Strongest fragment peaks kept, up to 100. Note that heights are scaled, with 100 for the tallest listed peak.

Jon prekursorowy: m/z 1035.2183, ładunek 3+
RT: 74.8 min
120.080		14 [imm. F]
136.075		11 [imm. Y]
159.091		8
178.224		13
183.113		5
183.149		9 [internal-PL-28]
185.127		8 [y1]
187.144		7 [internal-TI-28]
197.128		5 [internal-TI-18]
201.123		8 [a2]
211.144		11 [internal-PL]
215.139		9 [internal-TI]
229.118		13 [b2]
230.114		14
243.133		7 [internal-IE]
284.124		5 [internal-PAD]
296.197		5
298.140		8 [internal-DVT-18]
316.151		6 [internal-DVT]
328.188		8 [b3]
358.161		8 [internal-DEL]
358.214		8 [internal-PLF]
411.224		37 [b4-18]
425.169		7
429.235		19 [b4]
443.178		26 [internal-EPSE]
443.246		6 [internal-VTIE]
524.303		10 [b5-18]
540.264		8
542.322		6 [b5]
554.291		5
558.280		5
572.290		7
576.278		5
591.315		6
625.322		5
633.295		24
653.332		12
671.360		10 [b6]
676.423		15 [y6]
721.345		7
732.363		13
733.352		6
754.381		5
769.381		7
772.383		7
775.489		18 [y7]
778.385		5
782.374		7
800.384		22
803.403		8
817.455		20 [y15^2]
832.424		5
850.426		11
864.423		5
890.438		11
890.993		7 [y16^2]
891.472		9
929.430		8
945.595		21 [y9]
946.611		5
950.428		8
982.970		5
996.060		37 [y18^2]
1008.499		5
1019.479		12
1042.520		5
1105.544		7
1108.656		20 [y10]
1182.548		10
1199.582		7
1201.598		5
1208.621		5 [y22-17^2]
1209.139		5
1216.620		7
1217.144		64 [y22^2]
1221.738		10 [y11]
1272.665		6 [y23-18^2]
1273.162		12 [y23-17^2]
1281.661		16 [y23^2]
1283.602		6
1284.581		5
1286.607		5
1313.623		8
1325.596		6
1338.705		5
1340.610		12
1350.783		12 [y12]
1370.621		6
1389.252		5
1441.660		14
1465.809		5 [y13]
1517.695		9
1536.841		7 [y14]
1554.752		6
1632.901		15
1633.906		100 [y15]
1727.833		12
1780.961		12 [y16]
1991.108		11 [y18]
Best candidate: LDVTIEPSEEPLFPADELYGIVGANLK[Label:13C(6)15N(2)]R[Label:13C(6)15N(4)] (confidence 99%)
Mods: a heavy SILAC label on K27 and a heavy SILAC label on R28; Chemical formula: C128[13C]12H221N27[15N]6O45; Theoretical neutral mass: 3102.6244 Da; Backbone bonds with an ion: 17 of 27; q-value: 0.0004; Protein: Methylcrotonoyl-CoA carboxylase beta chain, mitochondrial (MCCC2, Q9HCC0); Location: 300-327; Protein's organism: Homo sapiens; Observed mass: 3102.633 Da; Order not fixed by the main ion series: L1-D2, P7-E10, P11-L12, G20-I21, G23-K27

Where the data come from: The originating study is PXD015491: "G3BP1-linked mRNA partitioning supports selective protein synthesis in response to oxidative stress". Taxon: Homo sapiens. Sample details: strain: PC-3; material: cells; extract: streptavidin pull-down of APEX-biotinylated proteins; silac mix: light empty-vector APEX control and heavy APEX-G3BP1. Protein digestion was performed with trypsin. How were the spectra acquired? On Orbitrap Fusion Lumos, using HCD.